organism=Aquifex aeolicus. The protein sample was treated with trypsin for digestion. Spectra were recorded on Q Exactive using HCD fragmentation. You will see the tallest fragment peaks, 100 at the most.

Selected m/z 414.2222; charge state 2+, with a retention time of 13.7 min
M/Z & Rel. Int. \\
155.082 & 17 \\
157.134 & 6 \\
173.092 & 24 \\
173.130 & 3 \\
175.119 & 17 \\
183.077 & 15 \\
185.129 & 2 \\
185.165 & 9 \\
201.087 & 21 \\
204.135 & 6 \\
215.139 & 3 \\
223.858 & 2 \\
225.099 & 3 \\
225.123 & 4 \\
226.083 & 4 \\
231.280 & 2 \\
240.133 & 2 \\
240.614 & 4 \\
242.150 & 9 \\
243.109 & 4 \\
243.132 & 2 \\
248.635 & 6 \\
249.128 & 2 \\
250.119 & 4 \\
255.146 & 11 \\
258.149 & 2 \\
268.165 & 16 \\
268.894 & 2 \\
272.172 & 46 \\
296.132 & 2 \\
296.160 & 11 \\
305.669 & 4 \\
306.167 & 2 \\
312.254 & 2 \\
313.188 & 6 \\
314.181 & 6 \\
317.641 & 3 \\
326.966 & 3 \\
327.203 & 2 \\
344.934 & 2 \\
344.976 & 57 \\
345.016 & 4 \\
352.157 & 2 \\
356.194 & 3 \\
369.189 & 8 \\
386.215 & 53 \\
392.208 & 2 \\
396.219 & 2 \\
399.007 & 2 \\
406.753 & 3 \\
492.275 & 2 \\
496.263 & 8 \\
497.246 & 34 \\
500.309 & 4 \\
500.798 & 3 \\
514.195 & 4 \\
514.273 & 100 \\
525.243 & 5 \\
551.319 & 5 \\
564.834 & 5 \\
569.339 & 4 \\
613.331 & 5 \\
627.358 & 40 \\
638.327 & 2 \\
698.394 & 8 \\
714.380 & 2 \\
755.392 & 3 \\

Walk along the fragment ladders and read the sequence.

With a charge of 2+, the precursor at m/z 414.2222 amounts to 826.430 Da as a neutral molecule.

y ladder, starting at 19.018 for water plus a proton, read from the C-terminus:
y1 175.119: +156.101 = R
y2 272.172: +97.053 = P
y3 386.215: +114.043 = N
y4 514.273: +128.058 = Q
y5 627.358: +113.085 = L/I
y6 698.394: +71.036 = A
The gap from the last y ion to the whole peptide (MH+) is 129.04, which corresponds to E

The match is the peptide EAIQNPR. Its calculated mass is 826.430 Da. Telling L from I takes more than these masses.

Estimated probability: 99%
Assignments:
int. AI-CO 157.134
a(2) 173.092
y(1) 175.119
b(2)-H2O 183.077
int. AI 185.129
b(2) 201.087
int. IQ 242.150
int. QN 243.109
y(4)-NH3++ 249.128
y(2)-NH3 255.146
y(2) 272.172
b(3)-H2O 296.160
y(5)-NH3++ 305.669
int. AIQ 313.188
y(5)++ 314.181
int. IQN 356.194
y(3)-NH3 369.189
y(3) 386.215
y(4)-H2O 496.263
y(4)-NH3 497.246
y(4) 514.273
y(5) 627.358
y(6) 698.394